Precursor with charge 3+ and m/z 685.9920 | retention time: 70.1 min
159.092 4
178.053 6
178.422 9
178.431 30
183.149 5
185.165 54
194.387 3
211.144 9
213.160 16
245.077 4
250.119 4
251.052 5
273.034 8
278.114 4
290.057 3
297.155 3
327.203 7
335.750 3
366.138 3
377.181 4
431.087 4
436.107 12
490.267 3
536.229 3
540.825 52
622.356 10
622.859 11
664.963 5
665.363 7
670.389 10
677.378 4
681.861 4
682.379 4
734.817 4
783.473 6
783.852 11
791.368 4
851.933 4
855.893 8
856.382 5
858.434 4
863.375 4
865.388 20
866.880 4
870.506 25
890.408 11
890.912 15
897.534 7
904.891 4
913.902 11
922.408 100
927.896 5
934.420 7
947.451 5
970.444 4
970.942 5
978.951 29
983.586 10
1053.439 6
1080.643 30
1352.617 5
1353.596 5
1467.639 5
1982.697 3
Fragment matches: 1053.44 y8, 1352.62 y10 +WI, 1467.64 y11 +D, 783.85 y12++ +V, 865.39 y13++ +Y, 922.41 y14++ +N, 978.95 y15++ +L, 213.16 b2 +VL, 327.20 b3 +N, 490.27 b4 +Y, 245.08 y2-H2O, 856.38 y13-H2O++, 890.41 y14-CH4SO++, 913.90 y14-NH3++, 970.44 y15-NH3++, 185.17 a2, 250.12 int(NY-CO), 278.11 int(NY), 377.18 int(NYV), 159.09 immonium W, 890.91 y14-CH4SO++ iso1, 970.94 y15-NH3++ iso1
Proposed sequence: VLNYVDWIKKEM[+15.9949]EEED
Probability correct: 90%
Modified residues: oxidation on M12 | Elemental formula: C91H138N20O32S | Theoretical neutral mass: 2054.9507 Da | Precursor error: +1.7 ppm | Bond coverage: 7 of 15 | Protein match: Complement C1r subcomponent (C1R, P00736) | Protein's organism: Homo sapiens | Precursor neutral mass: 2054.954 Da | Residues the ladder does not order: W7-I8, K9-D16
Further peaks fit a co-eluting peptide: GAYPLSIEPIGVR [z=2] - 670.39 y6, 783.47 y7, 870.51 y8, 983.59 y9, 1080.64 y10

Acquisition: Biological source: Homo sapiens. Sample details: material: synovial fluid, immunoprecipitated; clinical group: rheumatoid arthritis. Peptides were produced with trypsin as the protease. Instrument used: Orbitrap Fusion Lumos. Fragmentation used: HCD.